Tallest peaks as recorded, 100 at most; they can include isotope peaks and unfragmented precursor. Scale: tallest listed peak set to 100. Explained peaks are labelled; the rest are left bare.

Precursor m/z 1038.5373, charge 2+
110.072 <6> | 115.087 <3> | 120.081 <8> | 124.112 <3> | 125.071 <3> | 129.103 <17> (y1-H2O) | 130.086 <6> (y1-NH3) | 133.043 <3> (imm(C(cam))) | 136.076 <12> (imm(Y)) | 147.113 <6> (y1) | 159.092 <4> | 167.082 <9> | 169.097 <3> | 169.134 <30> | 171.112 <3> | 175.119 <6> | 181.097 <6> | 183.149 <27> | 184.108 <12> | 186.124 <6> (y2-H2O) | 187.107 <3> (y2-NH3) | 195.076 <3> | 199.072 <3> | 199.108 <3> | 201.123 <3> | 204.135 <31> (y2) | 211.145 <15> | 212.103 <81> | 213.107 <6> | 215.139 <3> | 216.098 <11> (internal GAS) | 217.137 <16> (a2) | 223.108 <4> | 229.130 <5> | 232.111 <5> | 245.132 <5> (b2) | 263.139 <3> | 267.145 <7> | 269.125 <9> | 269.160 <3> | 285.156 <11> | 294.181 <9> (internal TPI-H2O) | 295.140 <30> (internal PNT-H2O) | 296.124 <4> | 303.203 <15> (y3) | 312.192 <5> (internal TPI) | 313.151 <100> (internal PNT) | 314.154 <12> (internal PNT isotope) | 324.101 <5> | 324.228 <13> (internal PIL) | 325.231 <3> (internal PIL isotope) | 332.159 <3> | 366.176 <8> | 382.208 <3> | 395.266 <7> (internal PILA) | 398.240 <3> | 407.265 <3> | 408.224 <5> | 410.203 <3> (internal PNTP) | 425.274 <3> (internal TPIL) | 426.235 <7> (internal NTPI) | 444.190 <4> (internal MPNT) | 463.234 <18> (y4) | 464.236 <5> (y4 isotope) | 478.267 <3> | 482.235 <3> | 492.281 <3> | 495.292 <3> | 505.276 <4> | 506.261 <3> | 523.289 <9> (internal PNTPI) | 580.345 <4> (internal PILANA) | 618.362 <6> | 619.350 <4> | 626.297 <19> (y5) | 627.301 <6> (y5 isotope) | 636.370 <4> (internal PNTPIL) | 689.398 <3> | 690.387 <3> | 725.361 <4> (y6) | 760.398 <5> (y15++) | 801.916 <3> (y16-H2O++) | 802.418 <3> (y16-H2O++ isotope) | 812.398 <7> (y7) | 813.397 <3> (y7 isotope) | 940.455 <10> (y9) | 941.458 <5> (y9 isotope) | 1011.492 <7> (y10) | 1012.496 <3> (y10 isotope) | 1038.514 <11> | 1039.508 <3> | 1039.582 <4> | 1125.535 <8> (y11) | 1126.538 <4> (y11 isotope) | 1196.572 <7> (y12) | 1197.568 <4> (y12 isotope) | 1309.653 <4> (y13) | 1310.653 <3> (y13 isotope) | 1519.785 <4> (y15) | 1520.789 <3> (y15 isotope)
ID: LMPNTPILANAGASVYC[Carbamidomethyl]VGK
Confidence in the match: secure, 99%
Chemical formula: C91H150N24O27S2 | Calculated mass: 2075.0544 Da | Intensity explained: 56% | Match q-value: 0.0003 | Order taken from the database: L1-M2, P3-T5, P6-I7, G12-A13

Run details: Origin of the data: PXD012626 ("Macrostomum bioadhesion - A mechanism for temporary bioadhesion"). The sample was taken from Macrostomum lignano. Cleaved with trypsin. Acquired on Q Exactive with HCD.